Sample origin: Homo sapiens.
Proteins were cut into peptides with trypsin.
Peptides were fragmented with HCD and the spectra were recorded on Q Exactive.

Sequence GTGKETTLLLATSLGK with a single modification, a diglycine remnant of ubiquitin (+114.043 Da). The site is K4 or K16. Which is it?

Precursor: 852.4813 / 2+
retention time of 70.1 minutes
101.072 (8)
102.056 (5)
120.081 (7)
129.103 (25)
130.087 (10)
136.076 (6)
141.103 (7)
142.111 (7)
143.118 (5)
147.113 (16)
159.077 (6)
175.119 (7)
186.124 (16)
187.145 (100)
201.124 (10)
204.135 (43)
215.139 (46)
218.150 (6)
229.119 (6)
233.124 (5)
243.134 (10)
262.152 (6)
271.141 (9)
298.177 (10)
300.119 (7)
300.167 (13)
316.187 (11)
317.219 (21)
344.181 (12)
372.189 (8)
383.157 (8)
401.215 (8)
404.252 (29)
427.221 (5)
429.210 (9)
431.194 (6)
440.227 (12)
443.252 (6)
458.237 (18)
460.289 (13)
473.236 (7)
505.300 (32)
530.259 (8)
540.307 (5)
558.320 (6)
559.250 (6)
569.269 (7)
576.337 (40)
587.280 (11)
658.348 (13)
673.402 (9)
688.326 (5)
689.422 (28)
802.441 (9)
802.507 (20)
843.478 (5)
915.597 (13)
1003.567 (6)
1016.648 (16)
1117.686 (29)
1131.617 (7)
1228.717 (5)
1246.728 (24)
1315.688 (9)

The signal assigned to y2 at 204.135, y5 at 505.300 and y6 at 576.337 is compatible with K4 and not with K16. K4 carries the modification: GTGK[GG]ETTLLLATSLGK.

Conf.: 99%
Fragment matches: immonium E at 102.056 | y1-H2O at 129.103 | y1-NH3 at 130.087 | y1 at 147.113 | b2 at 159.077 | y2-H2O at 186.124 | int(TL-CO) at 187.145 | int(SL) at 201.124 | y2 at 204.135 | int(TL) at 215.139 | int(TTL-H2O) at 298.177 | int(GK[GG]) at 300.167 | int(TTL) at 316.187 | y3 at 317.219 | int(K[GG]E) at 372.189 | int(TGK[GG]) at 401.215 | y4 at 404.252 | int(GK[GG]E) at 429.210 | b4-H2O at 440.227 | b4 at 458.237 | int(K[GG]ET) at 473.236 | y5 at 505.300 | int(TGK[GG]E) at 530.259 | b5-H2O at 569.269 | y6 at 576.337 | b5 at 587.280 | b6 at 688.326 | y7 at 689.422 | y8 at 802.507 | parent-H2O++ at 843.478 | y9 at 915.597 | y11 at 1117.686 | y12-H2O at 1228.717 | y12 at 1246.728